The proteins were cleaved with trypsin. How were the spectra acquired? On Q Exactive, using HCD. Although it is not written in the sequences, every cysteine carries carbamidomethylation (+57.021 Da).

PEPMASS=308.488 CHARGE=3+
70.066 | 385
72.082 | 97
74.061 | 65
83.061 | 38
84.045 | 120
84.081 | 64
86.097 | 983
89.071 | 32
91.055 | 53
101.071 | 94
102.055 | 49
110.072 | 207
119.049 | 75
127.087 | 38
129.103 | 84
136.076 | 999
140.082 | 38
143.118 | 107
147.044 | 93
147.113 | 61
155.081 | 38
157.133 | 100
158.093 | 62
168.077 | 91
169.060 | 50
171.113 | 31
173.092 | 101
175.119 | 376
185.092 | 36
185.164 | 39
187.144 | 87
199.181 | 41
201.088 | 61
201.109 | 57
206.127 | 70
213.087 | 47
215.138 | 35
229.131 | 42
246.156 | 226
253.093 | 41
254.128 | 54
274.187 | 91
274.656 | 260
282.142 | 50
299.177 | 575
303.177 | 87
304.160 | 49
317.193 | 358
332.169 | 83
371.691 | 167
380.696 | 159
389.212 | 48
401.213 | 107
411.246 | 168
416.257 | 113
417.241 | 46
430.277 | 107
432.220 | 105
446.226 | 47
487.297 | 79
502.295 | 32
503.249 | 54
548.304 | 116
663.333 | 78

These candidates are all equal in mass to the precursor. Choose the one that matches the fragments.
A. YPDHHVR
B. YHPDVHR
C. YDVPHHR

A

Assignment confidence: almost certain, 99%
Fragment annotation: 136.076: Y immonium | 70.066: P immonium | 175.119: y_1 | 274.656: y_4(2+) | 110.072: H immonium | 411.246: y_3 | 371.691: y_6-H2O(2+) | 380.696: y_6(2+) | 548.304: y_4 | 72.082: V immonium | 274.187: y_2 | 332.169: y_5(2+) | 663.333: y_5 | 206.127: y_3(2+) | 158.093: y_1-NH3